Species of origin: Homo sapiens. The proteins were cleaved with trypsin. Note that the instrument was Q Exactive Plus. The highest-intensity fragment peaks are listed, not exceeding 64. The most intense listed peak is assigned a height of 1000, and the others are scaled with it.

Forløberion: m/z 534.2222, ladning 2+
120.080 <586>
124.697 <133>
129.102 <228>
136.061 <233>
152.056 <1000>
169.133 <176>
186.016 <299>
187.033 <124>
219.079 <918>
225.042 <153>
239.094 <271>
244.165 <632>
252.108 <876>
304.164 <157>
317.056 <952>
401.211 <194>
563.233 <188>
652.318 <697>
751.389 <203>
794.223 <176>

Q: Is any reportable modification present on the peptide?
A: Yes. To report: phosphorylation on S9.

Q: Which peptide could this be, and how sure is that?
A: HNPVFGVMS(ph)
ID confidence: 99%
Other possibilities: none in contention

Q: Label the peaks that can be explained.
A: 317.056 -> y2; 219.079 -> y2-H3PO4; 252.108 -> b2; 652.318 -> b6; 120.080 -> imm. F; 186.016 -> y1; 751.389 -> b7; 304.164 -> int. VFG